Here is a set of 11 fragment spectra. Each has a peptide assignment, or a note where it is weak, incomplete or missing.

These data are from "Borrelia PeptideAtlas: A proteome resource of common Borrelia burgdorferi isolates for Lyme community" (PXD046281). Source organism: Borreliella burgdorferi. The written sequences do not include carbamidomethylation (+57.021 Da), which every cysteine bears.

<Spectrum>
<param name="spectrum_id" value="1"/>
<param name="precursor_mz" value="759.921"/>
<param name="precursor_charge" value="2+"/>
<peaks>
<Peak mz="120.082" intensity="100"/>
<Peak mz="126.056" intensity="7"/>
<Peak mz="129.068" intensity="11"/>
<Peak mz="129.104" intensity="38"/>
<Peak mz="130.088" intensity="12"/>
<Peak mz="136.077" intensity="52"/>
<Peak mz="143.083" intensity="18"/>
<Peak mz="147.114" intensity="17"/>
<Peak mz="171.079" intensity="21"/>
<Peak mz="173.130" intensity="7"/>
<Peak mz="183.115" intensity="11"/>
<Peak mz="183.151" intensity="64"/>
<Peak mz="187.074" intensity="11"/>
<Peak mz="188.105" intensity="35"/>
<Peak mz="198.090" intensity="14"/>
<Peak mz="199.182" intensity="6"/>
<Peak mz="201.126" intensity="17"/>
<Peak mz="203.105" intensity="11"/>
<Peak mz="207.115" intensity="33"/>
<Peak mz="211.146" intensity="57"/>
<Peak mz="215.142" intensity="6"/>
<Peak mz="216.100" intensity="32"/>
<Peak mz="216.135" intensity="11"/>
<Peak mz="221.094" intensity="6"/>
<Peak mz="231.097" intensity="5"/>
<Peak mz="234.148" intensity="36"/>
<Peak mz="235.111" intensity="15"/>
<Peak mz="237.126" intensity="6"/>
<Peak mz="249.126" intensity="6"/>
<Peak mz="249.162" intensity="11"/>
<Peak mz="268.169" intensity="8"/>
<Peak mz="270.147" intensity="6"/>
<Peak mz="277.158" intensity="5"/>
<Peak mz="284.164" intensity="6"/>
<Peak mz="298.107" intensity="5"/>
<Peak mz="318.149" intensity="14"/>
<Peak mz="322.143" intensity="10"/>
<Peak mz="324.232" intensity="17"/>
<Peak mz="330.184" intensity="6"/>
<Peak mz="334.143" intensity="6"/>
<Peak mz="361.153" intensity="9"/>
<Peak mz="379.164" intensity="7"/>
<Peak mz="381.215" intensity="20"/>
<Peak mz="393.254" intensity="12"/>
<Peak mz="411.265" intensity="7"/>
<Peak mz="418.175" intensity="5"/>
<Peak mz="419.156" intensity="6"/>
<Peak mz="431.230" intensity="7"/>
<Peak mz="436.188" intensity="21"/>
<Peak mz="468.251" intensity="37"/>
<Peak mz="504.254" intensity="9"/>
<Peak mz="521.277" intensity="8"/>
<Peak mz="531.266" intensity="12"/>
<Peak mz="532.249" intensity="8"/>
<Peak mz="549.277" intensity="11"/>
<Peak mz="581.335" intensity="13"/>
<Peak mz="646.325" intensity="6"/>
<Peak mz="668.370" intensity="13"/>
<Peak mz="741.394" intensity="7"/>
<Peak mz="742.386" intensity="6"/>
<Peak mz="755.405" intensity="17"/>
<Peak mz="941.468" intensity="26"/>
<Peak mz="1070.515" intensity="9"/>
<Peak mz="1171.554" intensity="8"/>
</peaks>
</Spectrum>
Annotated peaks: no ion series assigned
Suggested sequence: unassigned
Neutral mass: 1517.827 Da

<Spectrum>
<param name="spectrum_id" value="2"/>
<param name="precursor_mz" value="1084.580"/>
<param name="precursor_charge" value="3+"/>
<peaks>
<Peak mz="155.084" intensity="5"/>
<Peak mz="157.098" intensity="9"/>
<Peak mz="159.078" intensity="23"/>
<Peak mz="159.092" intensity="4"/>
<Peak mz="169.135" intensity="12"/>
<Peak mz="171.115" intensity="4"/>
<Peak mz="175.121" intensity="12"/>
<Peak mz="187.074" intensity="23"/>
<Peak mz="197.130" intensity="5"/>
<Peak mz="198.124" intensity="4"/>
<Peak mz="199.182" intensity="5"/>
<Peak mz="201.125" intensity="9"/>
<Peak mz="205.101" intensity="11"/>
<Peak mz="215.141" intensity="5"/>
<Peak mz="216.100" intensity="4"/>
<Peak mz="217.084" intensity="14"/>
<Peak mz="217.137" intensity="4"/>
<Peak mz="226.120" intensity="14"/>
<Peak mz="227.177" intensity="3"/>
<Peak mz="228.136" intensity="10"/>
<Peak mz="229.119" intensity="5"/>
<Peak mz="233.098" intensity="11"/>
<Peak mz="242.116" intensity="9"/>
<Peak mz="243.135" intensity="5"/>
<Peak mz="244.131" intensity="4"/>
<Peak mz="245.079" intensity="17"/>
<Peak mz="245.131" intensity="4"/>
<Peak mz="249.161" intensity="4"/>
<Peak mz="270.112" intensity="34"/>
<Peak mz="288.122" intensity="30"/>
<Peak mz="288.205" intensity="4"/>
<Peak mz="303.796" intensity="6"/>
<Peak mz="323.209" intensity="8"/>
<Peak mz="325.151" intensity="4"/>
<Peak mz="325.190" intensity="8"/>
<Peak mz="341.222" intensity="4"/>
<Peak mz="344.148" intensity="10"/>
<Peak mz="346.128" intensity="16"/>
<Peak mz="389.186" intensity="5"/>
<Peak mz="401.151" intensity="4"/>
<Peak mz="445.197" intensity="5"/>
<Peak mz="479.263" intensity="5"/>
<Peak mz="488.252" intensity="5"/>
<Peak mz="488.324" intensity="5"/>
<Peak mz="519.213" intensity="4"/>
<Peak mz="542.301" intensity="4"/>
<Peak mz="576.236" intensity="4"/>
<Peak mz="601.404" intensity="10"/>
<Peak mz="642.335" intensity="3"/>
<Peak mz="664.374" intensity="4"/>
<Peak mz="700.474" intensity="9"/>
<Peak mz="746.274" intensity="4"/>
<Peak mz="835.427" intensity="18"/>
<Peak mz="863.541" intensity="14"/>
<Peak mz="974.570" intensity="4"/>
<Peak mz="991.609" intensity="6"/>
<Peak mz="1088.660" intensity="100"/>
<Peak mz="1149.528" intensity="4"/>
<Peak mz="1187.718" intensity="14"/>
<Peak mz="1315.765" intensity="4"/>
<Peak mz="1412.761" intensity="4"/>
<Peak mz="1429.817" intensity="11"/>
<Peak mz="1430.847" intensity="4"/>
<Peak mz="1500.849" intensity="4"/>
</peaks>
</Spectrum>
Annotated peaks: no ion series assigned
Suggested sequence: none found
Neutral mass: 3250.718 Da

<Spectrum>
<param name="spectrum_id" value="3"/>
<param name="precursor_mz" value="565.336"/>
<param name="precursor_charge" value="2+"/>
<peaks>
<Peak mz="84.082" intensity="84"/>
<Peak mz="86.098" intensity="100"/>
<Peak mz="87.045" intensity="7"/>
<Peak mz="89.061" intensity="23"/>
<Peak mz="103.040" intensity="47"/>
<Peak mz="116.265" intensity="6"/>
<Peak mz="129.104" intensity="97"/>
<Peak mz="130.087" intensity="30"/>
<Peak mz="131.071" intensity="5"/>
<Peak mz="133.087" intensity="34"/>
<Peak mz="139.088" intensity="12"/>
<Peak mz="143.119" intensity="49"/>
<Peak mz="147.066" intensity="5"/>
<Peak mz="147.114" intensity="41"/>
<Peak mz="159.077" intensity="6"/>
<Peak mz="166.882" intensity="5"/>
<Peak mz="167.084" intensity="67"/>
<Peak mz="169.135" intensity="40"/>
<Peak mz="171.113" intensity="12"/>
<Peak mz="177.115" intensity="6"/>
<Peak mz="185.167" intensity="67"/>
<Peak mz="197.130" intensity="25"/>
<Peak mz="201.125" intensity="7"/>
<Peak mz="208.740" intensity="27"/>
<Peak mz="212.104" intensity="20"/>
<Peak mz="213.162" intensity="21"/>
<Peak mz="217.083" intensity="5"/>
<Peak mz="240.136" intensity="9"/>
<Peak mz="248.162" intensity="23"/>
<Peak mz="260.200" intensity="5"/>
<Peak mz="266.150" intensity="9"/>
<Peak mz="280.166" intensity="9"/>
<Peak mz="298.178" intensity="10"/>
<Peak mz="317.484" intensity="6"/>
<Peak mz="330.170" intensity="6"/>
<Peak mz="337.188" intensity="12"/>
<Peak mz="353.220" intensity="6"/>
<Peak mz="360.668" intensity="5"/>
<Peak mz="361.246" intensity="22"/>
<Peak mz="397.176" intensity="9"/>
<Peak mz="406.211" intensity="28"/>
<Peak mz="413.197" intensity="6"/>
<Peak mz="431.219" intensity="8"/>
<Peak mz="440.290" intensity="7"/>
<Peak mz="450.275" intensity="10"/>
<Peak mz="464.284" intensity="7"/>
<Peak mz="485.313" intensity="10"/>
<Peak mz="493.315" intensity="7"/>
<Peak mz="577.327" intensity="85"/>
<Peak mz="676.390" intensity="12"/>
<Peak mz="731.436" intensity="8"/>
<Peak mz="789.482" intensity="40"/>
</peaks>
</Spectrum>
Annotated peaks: no ion series assigned
Suggested sequence: no confident match
Neutral mass: 1128.657 Da

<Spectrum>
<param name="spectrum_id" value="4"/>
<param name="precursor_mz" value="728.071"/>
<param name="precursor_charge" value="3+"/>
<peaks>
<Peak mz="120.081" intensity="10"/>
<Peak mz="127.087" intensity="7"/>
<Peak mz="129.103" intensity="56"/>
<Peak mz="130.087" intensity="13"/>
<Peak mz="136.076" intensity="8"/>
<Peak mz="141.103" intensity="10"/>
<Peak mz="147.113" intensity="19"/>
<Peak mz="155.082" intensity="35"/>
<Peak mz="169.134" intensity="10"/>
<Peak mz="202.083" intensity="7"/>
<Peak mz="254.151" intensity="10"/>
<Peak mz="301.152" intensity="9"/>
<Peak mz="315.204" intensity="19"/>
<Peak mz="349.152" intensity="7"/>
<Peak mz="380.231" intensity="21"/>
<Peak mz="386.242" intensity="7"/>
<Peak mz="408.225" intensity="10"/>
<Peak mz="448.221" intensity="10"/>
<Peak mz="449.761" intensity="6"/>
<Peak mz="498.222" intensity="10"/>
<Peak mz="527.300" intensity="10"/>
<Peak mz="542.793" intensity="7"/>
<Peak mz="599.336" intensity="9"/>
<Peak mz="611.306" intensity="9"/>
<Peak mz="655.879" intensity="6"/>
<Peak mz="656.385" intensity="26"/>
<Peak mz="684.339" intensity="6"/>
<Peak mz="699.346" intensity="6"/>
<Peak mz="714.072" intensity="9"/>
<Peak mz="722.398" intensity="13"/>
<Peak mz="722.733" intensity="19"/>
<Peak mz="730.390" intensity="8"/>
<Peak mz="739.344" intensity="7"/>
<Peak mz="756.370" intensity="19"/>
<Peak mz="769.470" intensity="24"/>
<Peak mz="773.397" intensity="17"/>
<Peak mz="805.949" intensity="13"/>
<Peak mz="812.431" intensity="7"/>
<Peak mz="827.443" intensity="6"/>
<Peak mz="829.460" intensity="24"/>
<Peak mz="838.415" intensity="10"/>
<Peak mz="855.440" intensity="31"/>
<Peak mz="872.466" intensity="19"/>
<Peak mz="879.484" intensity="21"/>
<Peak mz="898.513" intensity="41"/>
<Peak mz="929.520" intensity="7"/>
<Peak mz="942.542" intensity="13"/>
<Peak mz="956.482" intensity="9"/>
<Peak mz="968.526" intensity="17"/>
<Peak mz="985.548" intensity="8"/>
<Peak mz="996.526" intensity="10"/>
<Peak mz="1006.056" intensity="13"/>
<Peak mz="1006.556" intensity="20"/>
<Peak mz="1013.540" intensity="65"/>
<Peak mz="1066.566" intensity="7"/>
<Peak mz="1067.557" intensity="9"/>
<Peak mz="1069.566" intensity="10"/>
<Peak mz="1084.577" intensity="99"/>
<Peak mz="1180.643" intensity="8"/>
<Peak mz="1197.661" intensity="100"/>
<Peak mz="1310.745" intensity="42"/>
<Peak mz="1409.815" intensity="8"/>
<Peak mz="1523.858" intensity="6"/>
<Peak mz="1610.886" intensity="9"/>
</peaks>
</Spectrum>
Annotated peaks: no ion series assigned
Suggested sequence: unassigned
Neutral mass: 2181.191 Da

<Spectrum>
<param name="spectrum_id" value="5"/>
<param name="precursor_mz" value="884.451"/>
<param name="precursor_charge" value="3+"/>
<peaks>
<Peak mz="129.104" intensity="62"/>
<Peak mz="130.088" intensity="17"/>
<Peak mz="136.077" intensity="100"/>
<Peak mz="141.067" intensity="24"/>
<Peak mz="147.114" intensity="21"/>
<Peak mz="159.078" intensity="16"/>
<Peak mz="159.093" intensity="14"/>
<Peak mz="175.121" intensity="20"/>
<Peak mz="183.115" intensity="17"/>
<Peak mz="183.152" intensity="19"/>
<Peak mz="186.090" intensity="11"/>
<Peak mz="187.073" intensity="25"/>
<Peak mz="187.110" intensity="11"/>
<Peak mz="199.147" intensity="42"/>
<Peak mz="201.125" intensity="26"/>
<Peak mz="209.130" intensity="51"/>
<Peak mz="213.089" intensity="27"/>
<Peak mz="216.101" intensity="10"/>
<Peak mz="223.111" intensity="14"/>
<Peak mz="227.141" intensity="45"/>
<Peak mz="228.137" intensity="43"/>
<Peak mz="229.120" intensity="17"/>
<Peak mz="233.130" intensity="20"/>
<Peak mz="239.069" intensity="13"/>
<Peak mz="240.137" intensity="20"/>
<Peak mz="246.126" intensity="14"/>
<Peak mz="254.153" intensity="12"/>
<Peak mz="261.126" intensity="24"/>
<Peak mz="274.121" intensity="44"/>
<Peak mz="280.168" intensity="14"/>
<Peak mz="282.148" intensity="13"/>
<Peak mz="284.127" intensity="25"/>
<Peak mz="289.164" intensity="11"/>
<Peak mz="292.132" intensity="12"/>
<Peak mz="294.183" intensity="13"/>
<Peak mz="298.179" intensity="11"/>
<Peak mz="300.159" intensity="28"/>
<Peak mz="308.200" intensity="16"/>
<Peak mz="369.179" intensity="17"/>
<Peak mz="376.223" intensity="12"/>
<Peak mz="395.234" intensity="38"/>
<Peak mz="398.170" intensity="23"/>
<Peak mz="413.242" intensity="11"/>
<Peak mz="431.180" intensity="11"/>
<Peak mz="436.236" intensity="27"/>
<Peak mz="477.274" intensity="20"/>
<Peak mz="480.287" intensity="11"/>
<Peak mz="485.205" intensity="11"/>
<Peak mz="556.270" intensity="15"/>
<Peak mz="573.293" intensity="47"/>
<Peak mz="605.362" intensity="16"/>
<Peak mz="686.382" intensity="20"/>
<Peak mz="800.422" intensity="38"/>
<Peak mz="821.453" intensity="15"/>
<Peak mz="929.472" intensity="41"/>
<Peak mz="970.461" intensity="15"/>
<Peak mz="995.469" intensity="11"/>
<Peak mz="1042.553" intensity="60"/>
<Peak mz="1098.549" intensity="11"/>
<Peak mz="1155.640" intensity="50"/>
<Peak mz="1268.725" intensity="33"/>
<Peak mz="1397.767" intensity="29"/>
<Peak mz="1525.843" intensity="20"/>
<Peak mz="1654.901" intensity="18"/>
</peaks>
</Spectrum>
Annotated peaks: 159.078 -> a2 | 175.121 -> y1 | 187.073 -> b2 | 282.148 -> b3-H2O | 289.164 -> y2 | 300.159 -> b3 | 398.170 -> internal N(+0.98)PNA | 436.236 -> y3 | 556.270 -> y4-NH3 | 573.293 -> y4 | 686.382 -> y5 | 800.422 -> y6 | 929.472 -> y7 | 1042.553 -> y8 | 1155.640 -> y9 | 1268.725 -> y10 | 1397.767 -> y11 | 1525.843 -> y12 | 1654.901 -> y13
Suggested sequence: ADLN(+0.98)PNANSVEKEIILENLHFNR (35%) or ADLNPN(+0.98)ANSVEKEIILENLHFNR (25%) or ADLNPNAN(+0.98)SVEKEIILENLHFNR (20%) or ADLNPNANSVEKEIILENLHFNR with an M+1 precursor (20%)
Neutral mass: 2650.331 Da

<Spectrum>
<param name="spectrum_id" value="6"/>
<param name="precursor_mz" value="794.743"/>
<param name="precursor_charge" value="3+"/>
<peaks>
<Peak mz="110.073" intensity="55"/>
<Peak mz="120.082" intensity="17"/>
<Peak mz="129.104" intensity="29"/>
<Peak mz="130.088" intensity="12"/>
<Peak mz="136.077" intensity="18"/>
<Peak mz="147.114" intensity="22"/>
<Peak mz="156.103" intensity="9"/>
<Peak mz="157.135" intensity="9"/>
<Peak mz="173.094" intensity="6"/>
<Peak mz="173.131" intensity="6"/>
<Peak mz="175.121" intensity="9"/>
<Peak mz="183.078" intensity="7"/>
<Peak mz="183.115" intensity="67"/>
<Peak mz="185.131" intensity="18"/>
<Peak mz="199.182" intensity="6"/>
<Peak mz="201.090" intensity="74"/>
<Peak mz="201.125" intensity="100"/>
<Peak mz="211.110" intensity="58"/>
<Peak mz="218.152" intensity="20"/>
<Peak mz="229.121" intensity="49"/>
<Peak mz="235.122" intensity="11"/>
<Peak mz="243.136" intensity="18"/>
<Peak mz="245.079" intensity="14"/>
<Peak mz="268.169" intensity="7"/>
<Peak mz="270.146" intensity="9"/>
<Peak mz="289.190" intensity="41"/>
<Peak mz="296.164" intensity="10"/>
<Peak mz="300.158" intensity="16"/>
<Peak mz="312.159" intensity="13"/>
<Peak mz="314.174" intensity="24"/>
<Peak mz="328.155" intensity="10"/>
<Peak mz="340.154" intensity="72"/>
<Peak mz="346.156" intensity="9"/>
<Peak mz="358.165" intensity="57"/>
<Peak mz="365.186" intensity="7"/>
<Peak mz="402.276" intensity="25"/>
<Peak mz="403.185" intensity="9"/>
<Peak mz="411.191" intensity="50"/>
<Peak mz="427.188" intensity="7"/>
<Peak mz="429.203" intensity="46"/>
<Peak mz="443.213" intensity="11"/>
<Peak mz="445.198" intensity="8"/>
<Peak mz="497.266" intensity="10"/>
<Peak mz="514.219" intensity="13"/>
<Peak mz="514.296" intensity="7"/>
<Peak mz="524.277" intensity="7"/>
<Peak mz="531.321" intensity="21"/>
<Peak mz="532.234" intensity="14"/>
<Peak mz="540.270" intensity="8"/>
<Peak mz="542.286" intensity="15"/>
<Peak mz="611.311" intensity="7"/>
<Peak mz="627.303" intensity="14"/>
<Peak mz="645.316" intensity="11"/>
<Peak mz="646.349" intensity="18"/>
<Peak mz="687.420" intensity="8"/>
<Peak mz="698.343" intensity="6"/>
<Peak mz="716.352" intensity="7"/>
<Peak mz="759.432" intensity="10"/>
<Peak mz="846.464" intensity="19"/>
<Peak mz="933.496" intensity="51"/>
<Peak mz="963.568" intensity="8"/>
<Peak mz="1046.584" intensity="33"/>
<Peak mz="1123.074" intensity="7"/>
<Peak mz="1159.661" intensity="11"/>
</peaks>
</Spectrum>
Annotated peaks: no ion series assigned
Suggested sequence: unidentified
Neutral mass: 2381.207 Da

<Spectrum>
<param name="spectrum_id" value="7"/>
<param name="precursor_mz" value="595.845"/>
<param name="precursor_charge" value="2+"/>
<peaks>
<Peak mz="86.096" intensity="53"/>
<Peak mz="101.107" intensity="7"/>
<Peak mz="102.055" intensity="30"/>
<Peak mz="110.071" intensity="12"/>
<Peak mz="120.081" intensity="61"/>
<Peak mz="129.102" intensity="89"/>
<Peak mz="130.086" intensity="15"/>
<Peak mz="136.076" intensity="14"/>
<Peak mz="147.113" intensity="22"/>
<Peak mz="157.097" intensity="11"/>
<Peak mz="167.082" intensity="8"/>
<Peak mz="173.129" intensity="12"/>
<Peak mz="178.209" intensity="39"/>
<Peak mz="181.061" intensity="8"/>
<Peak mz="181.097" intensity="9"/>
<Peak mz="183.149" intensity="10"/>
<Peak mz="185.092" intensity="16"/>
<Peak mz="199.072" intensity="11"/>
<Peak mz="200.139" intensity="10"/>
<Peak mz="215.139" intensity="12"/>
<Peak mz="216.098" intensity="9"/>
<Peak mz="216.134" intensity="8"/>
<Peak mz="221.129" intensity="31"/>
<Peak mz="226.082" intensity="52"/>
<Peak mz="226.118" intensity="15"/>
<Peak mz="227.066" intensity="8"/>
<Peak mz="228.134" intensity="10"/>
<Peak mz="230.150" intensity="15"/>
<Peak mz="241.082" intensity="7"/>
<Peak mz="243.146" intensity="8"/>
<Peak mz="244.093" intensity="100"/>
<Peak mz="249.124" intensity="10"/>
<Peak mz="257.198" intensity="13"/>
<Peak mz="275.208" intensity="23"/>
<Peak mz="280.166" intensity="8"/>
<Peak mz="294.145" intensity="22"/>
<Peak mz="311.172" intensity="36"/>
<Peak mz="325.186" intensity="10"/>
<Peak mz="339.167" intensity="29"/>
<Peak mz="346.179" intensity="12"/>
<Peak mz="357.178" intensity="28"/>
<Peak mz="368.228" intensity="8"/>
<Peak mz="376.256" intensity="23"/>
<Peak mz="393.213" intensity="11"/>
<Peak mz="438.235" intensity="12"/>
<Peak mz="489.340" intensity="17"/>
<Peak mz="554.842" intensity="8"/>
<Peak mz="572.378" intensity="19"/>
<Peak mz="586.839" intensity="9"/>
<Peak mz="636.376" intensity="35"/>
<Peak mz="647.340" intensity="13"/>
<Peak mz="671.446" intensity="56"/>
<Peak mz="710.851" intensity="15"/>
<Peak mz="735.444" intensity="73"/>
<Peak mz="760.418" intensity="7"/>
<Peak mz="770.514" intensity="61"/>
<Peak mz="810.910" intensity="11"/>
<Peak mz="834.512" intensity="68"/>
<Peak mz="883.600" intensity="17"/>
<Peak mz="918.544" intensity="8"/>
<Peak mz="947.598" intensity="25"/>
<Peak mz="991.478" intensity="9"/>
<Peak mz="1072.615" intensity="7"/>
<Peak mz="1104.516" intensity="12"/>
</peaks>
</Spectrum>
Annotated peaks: 86.096 -> imm L/I | 101.107 -> imm K | 102.055 -> a1 | 129.102 -> y1-H2O | 130.086 -> y1-NH3 | 147.113 -> y1 | 200.139 -> internal NI-CO | 215.139 -> internal LT | 216.098 -> a2 | 226.082 -> b2-H2O | 227.066 -> b2-NH3 | 228.134 -> internal NI | 230.150 -> internal TK | 244.093 -> b2 | 257.198 -> y2-H2O | 275.208 -> y2 | 339.167 -> b3-H2O | 346.179 -> internal VVM(+15.99) | 357.178 -> b3 | 368.228 -> y6(2+) | 376.256 -> y3 | 438.235 -> b4-H2O | 489.340 -> y4 | 572.378 -> y5-CH4SO | 586.839 -> parent-H2O(2+) | 636.376 -> y5 | 671.446 -> y6-CH4SO | 735.444 -> y6 | 770.514 -> y7-CH4SO | 834.512 -> y7 | 883.600 -> y8-CH4SO | 947.598 -> y8
Suggested sequence: ENIVVM(+15.99)LTKK (99%)
Chemical formula: C52H95N13O16S; Neutral mass: 1189.675 Da; Order taken from the database: E1-N2

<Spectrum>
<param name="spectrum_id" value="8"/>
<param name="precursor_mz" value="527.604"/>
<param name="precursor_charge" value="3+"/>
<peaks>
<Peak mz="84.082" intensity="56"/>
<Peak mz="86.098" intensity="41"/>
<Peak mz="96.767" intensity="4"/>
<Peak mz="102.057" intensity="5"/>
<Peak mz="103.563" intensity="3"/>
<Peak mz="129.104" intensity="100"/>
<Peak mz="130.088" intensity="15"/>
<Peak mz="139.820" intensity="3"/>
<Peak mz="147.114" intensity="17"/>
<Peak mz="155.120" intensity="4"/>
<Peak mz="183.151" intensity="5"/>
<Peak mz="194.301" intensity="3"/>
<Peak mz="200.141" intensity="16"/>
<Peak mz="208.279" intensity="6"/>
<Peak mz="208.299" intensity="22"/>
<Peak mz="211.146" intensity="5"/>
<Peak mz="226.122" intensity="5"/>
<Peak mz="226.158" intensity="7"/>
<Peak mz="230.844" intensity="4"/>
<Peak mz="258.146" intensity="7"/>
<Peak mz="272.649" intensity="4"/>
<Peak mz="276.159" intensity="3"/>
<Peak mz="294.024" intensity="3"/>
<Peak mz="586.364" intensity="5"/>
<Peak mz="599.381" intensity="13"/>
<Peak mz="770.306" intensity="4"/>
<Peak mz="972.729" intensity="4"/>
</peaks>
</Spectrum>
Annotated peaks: no ion series assigned
Suggested sequence: unassigned
Neutral mass: 1579.790 Da

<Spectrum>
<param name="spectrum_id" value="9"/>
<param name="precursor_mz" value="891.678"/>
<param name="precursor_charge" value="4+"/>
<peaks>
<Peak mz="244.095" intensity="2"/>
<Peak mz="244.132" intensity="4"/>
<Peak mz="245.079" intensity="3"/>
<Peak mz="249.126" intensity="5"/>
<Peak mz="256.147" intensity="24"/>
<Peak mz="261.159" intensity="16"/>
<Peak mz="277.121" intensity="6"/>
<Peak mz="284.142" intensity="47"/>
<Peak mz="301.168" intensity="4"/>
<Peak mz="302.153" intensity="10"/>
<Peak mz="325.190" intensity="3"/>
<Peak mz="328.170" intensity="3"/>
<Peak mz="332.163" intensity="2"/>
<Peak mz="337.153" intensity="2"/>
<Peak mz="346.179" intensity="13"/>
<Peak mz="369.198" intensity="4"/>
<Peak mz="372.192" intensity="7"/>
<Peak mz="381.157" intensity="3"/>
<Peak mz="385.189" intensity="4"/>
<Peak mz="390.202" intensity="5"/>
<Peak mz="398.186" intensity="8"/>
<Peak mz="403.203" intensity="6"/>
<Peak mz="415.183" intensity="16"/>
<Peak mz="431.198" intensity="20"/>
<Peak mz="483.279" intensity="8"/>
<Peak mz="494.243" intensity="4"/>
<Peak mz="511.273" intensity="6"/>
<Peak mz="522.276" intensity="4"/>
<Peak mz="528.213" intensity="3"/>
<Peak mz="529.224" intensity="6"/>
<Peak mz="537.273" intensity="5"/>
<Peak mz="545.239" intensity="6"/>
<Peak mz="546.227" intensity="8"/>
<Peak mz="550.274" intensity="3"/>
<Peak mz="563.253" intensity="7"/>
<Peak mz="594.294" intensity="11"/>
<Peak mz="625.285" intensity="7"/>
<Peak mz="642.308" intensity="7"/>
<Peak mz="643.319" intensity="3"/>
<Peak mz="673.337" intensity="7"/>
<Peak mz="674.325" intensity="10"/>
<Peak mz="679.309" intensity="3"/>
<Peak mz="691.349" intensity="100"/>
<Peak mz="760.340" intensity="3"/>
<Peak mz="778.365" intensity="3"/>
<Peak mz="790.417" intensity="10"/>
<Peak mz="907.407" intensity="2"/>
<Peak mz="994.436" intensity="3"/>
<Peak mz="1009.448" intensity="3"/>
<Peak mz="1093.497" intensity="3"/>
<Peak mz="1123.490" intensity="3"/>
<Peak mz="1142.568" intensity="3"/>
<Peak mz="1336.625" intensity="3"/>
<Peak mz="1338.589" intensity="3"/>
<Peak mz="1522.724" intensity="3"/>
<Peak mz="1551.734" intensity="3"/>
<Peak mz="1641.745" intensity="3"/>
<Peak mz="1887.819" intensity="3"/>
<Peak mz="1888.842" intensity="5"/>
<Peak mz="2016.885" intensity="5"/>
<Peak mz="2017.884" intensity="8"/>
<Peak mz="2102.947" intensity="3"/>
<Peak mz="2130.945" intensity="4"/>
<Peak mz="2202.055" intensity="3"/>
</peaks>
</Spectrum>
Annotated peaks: no ion series assigned
Suggested sequence: unassigned
Neutral mass: 3562.683 Da

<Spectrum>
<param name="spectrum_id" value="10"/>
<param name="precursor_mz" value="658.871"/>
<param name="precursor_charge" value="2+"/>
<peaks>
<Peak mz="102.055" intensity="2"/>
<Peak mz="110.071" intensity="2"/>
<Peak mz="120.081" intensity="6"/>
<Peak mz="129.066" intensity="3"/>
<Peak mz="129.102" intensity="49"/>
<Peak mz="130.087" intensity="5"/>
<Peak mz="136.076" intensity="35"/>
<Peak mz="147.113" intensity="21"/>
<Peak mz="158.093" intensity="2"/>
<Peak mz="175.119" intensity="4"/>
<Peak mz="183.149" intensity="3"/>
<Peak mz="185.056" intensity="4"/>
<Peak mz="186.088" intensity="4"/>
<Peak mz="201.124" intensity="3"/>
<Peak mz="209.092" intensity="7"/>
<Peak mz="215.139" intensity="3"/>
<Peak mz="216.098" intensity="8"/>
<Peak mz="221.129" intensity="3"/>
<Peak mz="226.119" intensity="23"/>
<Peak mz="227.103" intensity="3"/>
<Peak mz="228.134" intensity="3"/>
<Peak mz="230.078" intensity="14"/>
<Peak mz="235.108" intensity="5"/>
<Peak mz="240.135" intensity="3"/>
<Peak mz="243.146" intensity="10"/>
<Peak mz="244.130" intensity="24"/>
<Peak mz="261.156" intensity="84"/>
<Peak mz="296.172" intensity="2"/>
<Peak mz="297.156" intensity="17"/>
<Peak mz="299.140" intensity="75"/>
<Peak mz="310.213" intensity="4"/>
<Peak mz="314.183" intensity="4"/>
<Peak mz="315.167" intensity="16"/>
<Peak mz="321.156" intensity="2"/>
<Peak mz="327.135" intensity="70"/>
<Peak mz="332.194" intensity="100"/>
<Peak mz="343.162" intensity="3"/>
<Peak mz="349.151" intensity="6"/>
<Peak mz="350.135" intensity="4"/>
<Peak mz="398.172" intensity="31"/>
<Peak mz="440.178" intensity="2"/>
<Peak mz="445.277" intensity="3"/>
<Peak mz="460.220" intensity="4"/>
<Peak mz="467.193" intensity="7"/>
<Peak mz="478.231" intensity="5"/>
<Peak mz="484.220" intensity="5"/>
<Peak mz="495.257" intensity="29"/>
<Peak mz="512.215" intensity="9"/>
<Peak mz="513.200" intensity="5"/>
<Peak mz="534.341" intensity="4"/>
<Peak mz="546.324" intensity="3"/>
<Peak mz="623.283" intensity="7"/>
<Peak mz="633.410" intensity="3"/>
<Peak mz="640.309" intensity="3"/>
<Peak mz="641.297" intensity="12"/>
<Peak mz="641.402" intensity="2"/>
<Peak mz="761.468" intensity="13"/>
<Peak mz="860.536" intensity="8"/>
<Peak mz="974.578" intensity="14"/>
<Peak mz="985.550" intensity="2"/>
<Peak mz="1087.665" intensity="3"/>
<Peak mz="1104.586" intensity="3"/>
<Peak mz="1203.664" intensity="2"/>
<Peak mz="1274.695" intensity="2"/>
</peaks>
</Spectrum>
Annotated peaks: no ion series assigned
Suggested sequence: unidentified
Neutral mass: 1315.727 Da

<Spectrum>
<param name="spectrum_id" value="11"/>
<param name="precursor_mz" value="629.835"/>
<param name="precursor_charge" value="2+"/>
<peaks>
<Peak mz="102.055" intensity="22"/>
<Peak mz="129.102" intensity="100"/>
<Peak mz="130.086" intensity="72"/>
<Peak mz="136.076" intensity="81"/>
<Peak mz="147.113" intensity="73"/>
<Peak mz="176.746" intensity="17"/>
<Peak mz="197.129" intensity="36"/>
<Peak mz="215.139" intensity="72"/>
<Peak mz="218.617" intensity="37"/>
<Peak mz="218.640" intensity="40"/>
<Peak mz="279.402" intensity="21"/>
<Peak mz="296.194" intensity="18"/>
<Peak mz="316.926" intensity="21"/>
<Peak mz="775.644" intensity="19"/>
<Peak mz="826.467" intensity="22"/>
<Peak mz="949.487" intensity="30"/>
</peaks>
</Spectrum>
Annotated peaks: no ion series assigned
Suggested sequence: no peptide assigned
Neutral mass: 1257.655 Da